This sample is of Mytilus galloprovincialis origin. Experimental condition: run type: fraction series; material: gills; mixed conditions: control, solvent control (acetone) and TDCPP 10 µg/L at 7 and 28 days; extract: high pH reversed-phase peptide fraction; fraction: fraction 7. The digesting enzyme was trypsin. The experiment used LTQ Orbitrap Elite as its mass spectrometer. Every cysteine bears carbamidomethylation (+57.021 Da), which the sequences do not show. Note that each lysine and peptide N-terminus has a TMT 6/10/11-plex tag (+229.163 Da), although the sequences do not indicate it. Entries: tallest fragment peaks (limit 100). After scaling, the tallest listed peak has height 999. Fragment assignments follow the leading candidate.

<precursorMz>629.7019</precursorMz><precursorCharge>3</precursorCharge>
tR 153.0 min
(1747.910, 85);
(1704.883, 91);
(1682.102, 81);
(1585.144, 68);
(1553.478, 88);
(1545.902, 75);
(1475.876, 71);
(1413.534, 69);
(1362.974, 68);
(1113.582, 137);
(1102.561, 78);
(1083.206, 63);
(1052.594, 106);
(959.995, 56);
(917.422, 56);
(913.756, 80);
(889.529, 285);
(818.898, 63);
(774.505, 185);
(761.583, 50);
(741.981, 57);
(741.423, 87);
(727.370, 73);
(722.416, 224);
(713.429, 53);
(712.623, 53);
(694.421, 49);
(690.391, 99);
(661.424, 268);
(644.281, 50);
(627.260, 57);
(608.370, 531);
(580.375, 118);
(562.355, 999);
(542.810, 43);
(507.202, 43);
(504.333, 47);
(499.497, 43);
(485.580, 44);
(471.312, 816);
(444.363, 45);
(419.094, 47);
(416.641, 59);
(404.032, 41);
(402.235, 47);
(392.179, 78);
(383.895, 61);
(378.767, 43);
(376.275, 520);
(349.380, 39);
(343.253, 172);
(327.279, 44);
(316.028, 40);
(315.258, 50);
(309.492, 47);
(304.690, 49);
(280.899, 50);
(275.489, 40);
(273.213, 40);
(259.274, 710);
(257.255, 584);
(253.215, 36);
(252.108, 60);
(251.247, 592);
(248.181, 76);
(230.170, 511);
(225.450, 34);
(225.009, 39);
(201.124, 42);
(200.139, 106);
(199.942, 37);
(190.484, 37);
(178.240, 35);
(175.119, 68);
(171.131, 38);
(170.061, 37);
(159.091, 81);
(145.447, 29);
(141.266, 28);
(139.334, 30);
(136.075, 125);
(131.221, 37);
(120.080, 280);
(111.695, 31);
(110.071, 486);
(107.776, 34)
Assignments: 110.07 [immonium H]; 136.08 [immonium Y]; 159.09 [immonium W]; 230.17 [whole tag]; 252.11 [HN internal]; 304.69 [b3^2]; 315.26 [a1]; 343.25 [b1]; 376.28 [y1]; 392.18 [LYD internal]; 471.31 [b2]; 562.36 [y2]; 580.38 [a3]; 608.37 [b3]; 661.42 [y3]; 694.42 [a4]; 722.42 [b4]; 774.51 [y4]; 889.53 [y5]; 1052.59 [y6]; 1113.58 [b7]
Likeliest peptide: IQHNLYDLVWK, confident
Modifications: only the fixed ones; Bonds covered: 10 of 10; From protein: Uncharacterized protein (MGAL_10B042154, A0A8B6FP06); Position in protein: 205-215; Observed mass: 1886.084 Da